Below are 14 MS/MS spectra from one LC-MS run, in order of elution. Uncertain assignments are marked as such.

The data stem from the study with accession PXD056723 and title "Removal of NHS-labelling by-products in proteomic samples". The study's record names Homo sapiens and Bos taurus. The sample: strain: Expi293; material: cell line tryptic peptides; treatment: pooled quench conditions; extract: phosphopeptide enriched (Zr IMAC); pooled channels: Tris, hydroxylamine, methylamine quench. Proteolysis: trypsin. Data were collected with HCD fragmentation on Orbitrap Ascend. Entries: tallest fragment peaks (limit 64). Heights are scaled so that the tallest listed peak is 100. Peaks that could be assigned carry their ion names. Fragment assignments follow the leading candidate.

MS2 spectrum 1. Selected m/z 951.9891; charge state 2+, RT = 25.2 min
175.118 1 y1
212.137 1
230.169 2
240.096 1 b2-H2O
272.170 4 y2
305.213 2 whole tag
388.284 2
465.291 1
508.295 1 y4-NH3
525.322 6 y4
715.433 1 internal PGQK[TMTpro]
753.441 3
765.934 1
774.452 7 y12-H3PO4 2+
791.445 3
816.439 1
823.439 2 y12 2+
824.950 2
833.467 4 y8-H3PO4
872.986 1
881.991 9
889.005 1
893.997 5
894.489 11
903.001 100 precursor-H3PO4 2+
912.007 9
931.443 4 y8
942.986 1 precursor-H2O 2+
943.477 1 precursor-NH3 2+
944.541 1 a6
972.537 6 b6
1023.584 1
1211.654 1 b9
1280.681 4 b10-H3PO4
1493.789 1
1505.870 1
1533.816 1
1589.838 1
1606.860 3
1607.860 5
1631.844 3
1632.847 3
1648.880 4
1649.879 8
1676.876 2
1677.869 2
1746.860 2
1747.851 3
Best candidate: [Acetyl]-SQPGQK[TMTpro]PAAS[Phospho]PRPR
Conf.: fairly high

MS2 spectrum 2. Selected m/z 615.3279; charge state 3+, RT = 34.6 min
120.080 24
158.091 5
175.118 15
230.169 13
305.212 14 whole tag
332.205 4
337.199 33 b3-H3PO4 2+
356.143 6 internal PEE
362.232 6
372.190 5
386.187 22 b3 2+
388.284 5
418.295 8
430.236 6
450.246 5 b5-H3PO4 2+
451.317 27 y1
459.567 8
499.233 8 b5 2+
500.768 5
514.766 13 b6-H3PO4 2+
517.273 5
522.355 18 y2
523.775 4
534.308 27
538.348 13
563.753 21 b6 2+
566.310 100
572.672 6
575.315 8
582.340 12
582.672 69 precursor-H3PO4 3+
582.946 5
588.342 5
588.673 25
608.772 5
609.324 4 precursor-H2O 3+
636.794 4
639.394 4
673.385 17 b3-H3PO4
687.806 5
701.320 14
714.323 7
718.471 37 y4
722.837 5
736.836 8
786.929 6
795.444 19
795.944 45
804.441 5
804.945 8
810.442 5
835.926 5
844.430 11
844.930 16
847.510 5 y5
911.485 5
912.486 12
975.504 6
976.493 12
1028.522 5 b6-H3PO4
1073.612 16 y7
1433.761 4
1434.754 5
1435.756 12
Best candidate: [TMTpro]-ERT[Phospho]PEEPVAK[TMTpro]
Conf.: high

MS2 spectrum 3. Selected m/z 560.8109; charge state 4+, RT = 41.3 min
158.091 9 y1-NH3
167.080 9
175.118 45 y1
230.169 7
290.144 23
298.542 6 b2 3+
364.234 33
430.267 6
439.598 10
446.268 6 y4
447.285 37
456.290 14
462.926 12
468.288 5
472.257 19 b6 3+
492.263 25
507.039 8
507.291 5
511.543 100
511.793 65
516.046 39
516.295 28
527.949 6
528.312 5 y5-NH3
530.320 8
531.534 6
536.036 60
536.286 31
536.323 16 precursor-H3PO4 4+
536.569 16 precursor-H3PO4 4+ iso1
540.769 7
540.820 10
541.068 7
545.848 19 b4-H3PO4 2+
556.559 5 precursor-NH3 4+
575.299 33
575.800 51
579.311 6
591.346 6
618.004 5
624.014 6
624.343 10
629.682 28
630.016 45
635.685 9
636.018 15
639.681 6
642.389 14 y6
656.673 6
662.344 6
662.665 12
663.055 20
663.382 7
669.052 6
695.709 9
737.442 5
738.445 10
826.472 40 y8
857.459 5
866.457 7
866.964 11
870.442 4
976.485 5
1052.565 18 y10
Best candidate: [TMTpro]-K[TMTpro]RQS[Phospho]PEPSPVTLGR
Conf.: fairly high

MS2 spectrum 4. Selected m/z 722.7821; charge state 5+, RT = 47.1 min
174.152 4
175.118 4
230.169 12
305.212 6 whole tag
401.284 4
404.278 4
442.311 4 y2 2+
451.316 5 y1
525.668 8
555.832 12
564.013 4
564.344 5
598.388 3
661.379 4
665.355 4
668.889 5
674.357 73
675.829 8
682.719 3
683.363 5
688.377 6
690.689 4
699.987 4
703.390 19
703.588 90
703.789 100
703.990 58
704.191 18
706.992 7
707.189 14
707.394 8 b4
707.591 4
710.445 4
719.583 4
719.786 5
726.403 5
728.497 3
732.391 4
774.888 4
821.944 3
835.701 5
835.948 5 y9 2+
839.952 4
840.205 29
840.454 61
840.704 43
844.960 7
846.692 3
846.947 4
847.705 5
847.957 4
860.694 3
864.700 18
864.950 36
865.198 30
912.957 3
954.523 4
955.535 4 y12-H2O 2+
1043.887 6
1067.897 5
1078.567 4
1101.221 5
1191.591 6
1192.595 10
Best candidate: [TMTpro]-IDSSFIPSLWTMIGSIFS[Phospho]SGSEK[TMTpro]K[TMTpro]
Conf.: very low
Next best: [TMTpro]-IDSSFIPS[Phospho]LWTMIGSIFSSGSEK[TMTpro]K[TMTpro] [very low]; [TMTpro]-IDSSFIPSLWTMIGSIFSSGS[Phospho]EK[TMTpro]K[TMTpro] [very low]; [TMTpro]-IDSSFIPSLWTMIGSIFSS[Phospho]GSEK[TMTpro]K[TMTpro] [very low]
The site of the modification is ambiguous.

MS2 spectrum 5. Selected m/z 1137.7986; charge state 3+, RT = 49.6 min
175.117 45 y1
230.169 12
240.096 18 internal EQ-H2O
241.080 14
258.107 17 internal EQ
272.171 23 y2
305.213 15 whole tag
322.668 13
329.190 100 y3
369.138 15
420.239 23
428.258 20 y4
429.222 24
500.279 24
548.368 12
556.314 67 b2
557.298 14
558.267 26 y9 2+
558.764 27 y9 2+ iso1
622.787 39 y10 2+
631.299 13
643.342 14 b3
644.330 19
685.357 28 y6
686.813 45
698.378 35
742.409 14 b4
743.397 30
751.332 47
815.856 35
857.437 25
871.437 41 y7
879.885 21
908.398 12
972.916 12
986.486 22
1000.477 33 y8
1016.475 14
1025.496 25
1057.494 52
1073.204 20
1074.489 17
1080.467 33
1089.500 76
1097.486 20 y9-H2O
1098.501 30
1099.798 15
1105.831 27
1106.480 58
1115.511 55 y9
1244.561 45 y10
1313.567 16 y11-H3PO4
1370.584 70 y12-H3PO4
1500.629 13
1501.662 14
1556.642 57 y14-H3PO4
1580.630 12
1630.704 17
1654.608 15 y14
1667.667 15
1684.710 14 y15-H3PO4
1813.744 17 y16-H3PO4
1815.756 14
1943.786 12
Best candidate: [TMTpro]-NHSVNEEEQEEQGEGS[Phospho]EDEWEQVGPR
Conf.: high

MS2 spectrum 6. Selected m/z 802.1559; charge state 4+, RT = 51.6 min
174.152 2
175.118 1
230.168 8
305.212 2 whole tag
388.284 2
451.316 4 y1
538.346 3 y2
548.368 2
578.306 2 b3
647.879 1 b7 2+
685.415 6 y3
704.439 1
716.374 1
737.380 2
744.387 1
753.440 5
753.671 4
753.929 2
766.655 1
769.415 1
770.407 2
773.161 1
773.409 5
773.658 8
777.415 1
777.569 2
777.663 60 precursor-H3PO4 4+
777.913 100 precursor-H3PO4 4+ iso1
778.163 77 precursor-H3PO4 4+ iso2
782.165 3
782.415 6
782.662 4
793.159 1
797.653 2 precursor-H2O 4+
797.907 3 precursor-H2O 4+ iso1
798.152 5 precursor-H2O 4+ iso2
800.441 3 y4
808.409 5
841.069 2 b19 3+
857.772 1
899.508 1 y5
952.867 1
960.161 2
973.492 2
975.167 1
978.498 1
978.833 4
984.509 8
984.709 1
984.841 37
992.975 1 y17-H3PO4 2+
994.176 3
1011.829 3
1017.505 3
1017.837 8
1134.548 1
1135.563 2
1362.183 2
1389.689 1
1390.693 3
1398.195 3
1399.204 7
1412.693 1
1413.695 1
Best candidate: [TMTpro]-SGEIK[TMTpro]GNGSGGS[Phospho]RENSTVDFSK[TMTpro]
Conf.: very low
Next best: [TMTpro]-SGEIK[TMTpro]GNGSGGSRENS[Phospho]TVDFSK[TMTpro] [very low]; [TMTpro]-SGEIK[TMTpro]GNGS[Phospho]GGSRENSTVDFSK[TMTpro] [very low]; [TMTpro]-SGEIK[TMTpro]GNGSGGSRENST[Phospho]VDFSK[TMTpro] [very low]
The site of the modification is ambiguous.

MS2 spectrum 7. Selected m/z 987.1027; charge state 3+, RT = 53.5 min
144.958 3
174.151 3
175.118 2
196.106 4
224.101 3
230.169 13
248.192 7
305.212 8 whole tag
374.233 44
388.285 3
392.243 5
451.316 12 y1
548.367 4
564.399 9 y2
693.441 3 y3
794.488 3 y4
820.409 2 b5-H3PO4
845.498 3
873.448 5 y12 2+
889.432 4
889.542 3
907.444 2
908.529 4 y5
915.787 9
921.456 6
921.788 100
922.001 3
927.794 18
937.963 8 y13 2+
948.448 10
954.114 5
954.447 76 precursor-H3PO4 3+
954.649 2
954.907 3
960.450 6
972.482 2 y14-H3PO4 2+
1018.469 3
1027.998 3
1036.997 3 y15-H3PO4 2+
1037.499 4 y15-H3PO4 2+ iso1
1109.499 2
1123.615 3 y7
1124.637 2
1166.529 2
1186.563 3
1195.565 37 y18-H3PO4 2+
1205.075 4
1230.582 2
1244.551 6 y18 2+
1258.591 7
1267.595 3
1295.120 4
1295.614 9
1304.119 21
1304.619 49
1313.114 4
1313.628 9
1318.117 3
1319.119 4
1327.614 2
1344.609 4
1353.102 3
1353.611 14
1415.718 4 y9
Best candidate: [TMTpro]-S[Phospho]PGYES[Phospho]ESSRYESQNTELK[TMTpro]
Conf.: medium
Next best: [TMTpro]-S[Phospho]PGYESES[Phospho]SRYESQNTELK[TMTpro] [very low]; [TMTpro]-S[Phospho]PGYESESS[Phospho]RYESQNTELK[TMTpro] [very low]
The site of the modification is ambiguous.

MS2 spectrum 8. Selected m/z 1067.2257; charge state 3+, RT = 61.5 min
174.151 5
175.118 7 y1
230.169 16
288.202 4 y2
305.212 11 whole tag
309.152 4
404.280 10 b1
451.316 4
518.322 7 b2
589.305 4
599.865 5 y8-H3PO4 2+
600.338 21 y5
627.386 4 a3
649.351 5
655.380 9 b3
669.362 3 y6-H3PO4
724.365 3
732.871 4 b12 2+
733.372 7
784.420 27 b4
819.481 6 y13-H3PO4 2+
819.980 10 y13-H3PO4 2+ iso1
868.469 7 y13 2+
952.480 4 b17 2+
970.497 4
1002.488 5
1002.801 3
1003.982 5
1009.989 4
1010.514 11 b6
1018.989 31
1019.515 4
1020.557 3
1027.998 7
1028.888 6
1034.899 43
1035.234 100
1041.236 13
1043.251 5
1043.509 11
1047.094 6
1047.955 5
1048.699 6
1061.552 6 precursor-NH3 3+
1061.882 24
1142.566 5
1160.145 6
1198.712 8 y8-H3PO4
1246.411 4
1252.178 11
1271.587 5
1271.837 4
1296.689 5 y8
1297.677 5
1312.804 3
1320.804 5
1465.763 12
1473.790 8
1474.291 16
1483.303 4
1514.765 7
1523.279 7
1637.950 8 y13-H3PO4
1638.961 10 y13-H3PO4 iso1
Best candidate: [TMTpro]-VNHEPEPAGGATPGATLPK[TMTpro]S[Phospho]PSQLR
Conf.: fairly high

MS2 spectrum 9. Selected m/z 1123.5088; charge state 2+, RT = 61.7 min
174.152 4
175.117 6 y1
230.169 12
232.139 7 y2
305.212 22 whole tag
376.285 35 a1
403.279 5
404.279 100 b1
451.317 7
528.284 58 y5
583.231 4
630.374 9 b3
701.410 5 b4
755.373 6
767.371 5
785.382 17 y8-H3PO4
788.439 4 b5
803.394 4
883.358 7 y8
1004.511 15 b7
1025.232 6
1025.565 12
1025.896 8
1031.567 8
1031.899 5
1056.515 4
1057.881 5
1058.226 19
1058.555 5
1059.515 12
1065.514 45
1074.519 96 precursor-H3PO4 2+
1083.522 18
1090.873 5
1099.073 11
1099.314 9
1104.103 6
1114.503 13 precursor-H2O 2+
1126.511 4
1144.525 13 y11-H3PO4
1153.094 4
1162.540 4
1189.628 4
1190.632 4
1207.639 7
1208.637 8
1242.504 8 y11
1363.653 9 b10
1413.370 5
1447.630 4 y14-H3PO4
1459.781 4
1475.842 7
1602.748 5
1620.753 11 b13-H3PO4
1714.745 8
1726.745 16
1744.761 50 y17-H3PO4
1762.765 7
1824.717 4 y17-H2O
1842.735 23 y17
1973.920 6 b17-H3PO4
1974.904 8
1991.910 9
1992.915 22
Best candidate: [TMTpro]-VPEASSEPFDTSS[Phospho]PQAGR
Conf.: fairly high
Next best: [TMTpro]-VPEASSEPFDTS[Phospho]SPQAGR [very low]
The site of the modification is ambiguous.

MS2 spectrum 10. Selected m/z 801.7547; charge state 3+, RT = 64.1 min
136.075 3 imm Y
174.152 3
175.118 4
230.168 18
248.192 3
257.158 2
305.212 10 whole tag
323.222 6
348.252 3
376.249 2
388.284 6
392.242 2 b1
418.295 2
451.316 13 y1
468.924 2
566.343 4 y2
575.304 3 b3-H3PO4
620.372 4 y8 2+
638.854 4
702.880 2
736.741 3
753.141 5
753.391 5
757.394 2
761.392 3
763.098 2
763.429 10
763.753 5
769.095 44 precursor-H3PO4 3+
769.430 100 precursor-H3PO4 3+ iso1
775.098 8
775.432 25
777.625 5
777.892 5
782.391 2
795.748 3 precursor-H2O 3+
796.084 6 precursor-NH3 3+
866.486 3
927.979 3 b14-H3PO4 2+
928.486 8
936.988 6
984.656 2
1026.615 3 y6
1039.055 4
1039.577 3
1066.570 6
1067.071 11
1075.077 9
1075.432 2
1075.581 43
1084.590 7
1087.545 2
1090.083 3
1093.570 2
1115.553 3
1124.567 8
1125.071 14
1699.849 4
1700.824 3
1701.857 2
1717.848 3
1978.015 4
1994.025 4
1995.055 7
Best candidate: [TMTpro]-SNS[Phospho]QSYIGRPIHLDK[TMTpro]
Conf.: low
Next best: [TMTpro]-SNSQS[Phospho]YIGRPIHLDK[TMTpro] [very low]; [TMTpro]-SNSQSY[Phospho]IGRPIHLDK[TMTpro] [very low]
The site of the modification is ambiguous.

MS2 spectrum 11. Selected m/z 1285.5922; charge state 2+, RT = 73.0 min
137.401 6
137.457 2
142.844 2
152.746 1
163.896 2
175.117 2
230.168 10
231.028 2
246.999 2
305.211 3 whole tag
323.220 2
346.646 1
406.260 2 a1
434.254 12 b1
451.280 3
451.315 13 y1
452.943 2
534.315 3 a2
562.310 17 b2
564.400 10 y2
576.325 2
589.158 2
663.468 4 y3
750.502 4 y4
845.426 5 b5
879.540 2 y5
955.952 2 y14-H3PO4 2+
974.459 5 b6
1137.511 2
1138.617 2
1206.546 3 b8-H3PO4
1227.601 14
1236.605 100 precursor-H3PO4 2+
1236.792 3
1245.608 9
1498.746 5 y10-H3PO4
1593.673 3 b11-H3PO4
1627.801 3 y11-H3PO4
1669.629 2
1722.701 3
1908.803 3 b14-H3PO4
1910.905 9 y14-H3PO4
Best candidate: [TMTpro]-EQPGEEYS[Phospho]EEEESVLK[TMTpro]
Conf.: high

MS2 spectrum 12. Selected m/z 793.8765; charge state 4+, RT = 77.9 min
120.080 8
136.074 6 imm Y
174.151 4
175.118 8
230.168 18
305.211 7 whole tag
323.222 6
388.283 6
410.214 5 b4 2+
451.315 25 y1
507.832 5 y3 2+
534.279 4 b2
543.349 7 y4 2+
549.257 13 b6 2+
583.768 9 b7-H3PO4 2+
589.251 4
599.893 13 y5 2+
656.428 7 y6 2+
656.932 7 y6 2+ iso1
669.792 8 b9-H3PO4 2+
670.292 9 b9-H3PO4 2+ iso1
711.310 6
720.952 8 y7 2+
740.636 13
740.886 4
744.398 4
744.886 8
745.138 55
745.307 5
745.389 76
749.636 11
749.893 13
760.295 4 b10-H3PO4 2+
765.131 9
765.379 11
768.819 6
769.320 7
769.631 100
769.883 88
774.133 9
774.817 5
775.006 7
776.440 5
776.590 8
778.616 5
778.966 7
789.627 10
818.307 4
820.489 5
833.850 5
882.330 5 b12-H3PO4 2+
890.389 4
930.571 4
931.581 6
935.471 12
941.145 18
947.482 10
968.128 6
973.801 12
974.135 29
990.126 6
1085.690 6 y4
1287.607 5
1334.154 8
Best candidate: [TMTpro]-NDREYDS[Phospho]GDT[Phospho]DEIIAMK[TMTpro]K[TMTpro]
Conf.: high

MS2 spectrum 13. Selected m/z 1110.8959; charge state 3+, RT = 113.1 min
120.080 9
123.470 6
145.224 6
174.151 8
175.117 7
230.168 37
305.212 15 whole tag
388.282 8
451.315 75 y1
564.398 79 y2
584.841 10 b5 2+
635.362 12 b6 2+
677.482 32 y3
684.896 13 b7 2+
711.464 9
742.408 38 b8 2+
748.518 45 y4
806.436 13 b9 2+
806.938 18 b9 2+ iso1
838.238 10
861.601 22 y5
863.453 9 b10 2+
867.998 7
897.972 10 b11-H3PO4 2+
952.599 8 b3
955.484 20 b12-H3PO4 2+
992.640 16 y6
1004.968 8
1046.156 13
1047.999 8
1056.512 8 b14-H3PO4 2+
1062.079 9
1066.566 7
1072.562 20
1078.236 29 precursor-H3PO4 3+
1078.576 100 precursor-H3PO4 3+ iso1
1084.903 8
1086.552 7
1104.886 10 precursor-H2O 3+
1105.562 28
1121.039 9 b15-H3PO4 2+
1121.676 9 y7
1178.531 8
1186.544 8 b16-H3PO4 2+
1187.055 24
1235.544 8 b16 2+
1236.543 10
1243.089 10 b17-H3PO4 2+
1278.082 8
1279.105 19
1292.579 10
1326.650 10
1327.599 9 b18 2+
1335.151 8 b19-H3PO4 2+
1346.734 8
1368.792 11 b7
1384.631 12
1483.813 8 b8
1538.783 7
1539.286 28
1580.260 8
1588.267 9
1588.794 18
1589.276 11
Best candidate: [TMTpro]-SK[TMTpro]QSETVDQNS[Phospho]DSDEMLAILK[TMTpro]
Conf.: fairly high

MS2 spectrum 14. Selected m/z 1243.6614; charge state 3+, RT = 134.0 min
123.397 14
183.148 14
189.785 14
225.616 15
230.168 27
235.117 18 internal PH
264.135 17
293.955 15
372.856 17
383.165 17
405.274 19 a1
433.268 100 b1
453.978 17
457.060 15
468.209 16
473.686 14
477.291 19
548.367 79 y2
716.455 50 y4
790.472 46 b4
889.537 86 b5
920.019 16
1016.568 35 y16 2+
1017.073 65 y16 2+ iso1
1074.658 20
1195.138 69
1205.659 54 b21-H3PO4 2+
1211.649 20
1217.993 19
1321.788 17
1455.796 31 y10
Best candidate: [TMTpro]-QPLFVPTTSGPST[Phospho]PPGLVLPHTEFQPAPK[TMTpro]
Conf.: very low
Next best: [TMTpro]-QPLFVPTTS[Phospho]GPSTPPGLVLPHTEFQPAPK[TMTpro] [very low]; [TMTpro]-QPLFVPTTSGPS[Phospho]TPPGLVLPHTEFQPAPK[TMTpro] [very low]; [TMTpro]-QPLFVPT[Phospho]TSGPSTPPGLVLPHTEFQPAPK[TMTpro] [very low]
The site of the modification is ambiguous.